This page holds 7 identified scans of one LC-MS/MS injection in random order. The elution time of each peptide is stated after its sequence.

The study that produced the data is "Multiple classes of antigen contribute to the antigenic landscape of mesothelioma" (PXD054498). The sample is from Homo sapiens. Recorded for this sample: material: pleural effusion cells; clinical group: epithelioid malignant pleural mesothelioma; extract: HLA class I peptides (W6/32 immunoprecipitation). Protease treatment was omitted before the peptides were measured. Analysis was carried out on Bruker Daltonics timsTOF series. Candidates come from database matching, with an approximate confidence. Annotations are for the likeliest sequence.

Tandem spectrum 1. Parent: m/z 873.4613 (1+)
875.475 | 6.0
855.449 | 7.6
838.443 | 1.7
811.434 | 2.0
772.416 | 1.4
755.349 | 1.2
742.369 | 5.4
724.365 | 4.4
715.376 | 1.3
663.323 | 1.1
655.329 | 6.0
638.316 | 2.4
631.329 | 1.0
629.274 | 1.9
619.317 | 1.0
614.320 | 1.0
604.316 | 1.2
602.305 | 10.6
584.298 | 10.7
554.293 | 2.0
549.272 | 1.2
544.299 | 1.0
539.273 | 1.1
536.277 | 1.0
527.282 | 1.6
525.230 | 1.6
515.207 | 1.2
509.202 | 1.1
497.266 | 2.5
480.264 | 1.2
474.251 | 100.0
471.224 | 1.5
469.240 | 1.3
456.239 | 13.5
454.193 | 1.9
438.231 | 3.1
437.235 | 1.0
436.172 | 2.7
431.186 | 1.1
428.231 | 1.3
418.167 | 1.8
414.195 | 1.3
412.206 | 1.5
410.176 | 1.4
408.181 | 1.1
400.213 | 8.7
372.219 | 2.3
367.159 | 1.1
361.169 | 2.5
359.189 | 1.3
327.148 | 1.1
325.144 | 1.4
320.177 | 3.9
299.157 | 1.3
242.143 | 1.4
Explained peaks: 474.251 (y5), 456.239 (y5-H2O), 584.298 (y6-H2O), 602.305 (y6), 400.213 (b4), 855.449 (parent-H2O), 655.329 (b7), 742.369 (b8), 724.365 (b8-H2O), 320.177 (y3), 497.266 (b5), 638.316 (b7-NH3), 372.219 (a4), 554.293 (b6), 772.416 (y8), 242.143 (IQ internal), 359.189 (y4-H2O), 715.376 (y7), 536.277 (b6-H2O)
Proposed sequence: TGIQPGTSL
Est. probability: 99%
RT: 22.3 min

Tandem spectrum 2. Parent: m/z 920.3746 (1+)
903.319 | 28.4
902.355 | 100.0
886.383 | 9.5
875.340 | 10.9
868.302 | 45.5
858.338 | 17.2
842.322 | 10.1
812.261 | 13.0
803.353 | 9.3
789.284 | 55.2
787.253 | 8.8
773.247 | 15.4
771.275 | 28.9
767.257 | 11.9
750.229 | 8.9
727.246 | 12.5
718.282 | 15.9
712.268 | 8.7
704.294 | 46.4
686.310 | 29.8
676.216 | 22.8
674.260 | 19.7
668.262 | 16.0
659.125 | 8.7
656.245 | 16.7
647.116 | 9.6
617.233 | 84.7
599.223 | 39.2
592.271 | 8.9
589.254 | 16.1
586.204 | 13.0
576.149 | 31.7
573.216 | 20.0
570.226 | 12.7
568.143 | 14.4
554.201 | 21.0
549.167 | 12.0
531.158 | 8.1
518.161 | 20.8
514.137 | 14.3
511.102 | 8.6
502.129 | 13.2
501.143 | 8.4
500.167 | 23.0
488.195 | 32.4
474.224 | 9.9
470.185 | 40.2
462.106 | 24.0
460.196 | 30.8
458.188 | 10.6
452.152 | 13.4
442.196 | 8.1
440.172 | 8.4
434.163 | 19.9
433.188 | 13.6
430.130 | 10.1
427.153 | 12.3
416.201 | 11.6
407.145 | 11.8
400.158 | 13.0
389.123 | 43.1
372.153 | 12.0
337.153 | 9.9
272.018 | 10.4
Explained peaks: 902.355 (parent-H2O), 617.233 (b6), 789.284 (b8), 704.294 (y7), 389.123 (b4), 470.185 (b5-H2O), 599.223 (b6-H2O), 488.195 (b5), 460.196 (a5), 771.275 (b8-H2O), 674.260 (b7), 656.245 (b7-H2O), 433.188 (y4)
Proposed sequence: SEDGVEGDL
Est. probability: 99%
RT: 18.1 min

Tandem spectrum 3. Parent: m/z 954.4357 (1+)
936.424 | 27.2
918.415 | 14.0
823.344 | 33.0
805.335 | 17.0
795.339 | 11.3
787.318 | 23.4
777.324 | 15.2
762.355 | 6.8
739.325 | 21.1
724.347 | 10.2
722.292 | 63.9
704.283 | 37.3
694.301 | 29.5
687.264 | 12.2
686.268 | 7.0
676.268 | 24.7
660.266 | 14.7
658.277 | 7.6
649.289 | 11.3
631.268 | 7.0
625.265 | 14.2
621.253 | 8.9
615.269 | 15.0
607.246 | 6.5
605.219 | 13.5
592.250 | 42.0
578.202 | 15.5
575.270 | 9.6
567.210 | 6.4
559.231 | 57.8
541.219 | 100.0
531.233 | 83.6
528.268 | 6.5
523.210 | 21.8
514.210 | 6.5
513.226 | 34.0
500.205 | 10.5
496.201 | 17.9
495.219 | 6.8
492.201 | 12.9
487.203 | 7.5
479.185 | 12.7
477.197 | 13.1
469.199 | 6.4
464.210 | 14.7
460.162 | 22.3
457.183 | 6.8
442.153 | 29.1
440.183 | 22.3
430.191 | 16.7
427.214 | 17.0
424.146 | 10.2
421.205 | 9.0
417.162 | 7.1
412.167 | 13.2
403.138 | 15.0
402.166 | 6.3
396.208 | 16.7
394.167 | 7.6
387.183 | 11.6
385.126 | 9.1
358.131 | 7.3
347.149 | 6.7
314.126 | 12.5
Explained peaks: 541.219 (b6-H2O), 531.233 (a6), 722.292 (b7), 559.231 (b6), 704.283 (b7-H2O), 823.344 (b8), 694.301 (a7), 442.153 (b5-H2O), 936.424 (parent-H2O), 460.162 (b5), 805.335 (b8-H2O), 396.208 (y3), 403.138 (b4), 795.339 (a8), 724.347 (y7), 385.126 (b4-H2O), 421.205 (GVYT internal)
Proposed sequence: TEGDGVYTL
Est. probability: 99%
RT: 26.2 min

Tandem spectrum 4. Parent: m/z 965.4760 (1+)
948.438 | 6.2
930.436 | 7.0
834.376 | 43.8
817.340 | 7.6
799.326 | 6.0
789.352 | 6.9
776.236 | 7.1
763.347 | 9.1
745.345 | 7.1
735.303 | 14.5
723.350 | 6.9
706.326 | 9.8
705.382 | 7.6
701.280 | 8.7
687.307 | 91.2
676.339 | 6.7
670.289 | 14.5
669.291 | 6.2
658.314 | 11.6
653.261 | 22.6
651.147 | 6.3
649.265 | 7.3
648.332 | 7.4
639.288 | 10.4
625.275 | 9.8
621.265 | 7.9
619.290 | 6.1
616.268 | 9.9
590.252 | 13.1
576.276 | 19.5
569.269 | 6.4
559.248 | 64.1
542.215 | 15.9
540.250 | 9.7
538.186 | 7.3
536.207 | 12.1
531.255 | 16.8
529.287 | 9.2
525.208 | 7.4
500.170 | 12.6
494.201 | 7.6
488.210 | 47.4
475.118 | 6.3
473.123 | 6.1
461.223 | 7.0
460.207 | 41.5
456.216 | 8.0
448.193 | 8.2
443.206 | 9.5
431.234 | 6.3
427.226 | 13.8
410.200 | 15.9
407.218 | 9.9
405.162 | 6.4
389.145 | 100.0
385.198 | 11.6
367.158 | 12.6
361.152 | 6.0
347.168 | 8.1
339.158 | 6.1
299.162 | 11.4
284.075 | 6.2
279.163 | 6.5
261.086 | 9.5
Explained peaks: 389.145 (b3), 687.307 (b6), 559.248 (b5), 488.210 (b4), 834.376 (b7), 531.255 (a5), 542.215 (b5-NH3), 670.289 (b6-NH3), 427.226 (QVAQ internal), 299.162 (QVA internal), 407.218 (y3), 261.086 (b2), 347.168 (AQF internal), 817.340 (b7-NH3), 705.382 (y6), 461.223 (y4-NH3), 279.163 (y2), 948.438 (parent-NH3), 669.291 (b6-H2O), 361.152 (a3)
Proposed sequence: MEQVAQFL
Est. probability: 99%
RT: 42.9 min

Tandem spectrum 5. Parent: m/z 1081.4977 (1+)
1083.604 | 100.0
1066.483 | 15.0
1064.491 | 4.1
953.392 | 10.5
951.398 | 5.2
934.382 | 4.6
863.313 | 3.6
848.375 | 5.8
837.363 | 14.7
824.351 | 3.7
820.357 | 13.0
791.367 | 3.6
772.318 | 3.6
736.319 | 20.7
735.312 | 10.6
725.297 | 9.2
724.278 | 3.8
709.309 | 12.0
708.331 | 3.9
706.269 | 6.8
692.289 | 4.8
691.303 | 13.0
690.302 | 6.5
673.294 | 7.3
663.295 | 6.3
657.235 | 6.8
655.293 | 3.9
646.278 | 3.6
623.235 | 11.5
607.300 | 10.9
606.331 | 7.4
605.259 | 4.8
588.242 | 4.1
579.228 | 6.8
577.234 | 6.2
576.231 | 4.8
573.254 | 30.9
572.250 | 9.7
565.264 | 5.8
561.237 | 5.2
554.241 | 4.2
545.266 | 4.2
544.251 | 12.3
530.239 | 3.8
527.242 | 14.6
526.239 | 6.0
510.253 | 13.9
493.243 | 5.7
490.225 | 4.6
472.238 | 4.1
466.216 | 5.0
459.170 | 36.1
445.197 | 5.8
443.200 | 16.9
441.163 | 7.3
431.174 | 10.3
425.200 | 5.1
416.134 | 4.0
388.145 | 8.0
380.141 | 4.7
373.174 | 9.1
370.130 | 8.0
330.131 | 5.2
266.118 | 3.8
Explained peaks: 459.170 (b4), 510.253 (y4), 544.251 (a5), 735.312 (b6), 431.174 (a4), 572.250 (b5), 441.163 (b4-H2O), 330.131 (b3), 554.241 (b5-H2O), 1064.491 (parent-NH3)
Proposed sequence: AEEEIYTNL
Est. probability: 99%
RT: 29.6 min

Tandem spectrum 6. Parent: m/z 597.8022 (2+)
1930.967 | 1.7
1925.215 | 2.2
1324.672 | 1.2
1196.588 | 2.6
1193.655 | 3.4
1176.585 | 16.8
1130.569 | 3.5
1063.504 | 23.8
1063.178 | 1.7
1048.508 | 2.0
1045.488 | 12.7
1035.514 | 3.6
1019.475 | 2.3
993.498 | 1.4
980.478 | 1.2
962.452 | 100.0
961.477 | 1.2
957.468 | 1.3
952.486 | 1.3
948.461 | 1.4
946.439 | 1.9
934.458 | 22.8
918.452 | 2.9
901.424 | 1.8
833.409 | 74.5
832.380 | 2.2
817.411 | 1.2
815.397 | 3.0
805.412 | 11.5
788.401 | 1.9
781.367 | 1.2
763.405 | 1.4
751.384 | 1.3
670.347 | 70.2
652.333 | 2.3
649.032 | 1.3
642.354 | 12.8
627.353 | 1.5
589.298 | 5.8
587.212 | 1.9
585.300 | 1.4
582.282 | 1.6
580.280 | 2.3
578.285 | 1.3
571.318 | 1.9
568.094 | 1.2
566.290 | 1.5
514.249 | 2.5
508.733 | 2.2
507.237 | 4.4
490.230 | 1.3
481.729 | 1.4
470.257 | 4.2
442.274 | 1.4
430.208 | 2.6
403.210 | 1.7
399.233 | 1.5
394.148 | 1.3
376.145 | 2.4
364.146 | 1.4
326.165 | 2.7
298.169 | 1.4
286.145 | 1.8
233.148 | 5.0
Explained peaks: 962.452 (b8), 833.409 (b7), 670.347 (b6), 1063.504 (b9), 934.458 (a8), 642.354 (a6), 1045.488 (b9-H2O), 805.412 (a7), 233.148 (y2), 507.237 (y4-H2O), 1035.514 (a9), 815.397 (b7-H2O), 652.333 (b6-H2O), 582.282 (b5-NH3), 399.233 (b3), 364.146 (EAY internal), 481.729 (b8++)
Proposed sequence: REIAEAYETL
Est. probability: 99%
RT: 24.0 min

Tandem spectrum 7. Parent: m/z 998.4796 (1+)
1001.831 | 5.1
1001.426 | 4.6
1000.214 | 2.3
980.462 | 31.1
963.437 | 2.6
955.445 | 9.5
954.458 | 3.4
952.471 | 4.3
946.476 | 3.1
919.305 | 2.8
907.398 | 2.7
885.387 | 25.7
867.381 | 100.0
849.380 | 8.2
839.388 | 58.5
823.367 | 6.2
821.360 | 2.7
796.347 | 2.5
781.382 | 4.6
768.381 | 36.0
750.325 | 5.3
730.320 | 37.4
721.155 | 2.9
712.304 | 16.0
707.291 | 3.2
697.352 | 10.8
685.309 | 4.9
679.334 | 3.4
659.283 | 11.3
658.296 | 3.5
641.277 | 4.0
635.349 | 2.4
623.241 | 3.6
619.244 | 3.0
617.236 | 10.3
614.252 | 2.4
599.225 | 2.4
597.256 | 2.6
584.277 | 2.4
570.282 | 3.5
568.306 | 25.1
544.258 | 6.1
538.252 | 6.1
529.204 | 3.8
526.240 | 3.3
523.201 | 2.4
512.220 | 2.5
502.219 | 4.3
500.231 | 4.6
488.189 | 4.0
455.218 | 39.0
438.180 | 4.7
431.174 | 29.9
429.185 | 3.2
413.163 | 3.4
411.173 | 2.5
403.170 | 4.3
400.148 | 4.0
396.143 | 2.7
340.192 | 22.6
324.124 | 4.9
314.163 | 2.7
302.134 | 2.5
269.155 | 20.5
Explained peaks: 867.381 (b8), 839.388 (a8), 455.218 (y4), 730.320 (b7), 768.381 (y7), 980.462 (parent-H2O), 431.174 (b4), 568.306 (y5), 340.192 (y3), 269.155 (y2), 712.304 (b7-H2O), 659.283 (b6), 697.352 (y6), 849.380 (b8-H2O), 544.258 (b5), 324.124 (DAH internal), 641.277 (b6-H2O), 679.334 (y6-H2O), 413.163 (b4-H2O), 526.240 (b5-H2O), 314.163 (AEI internal), 302.134 (b3)
Proposed sequence: TEAEIDAHL
Est. probability: 99%
RT: 20.2 min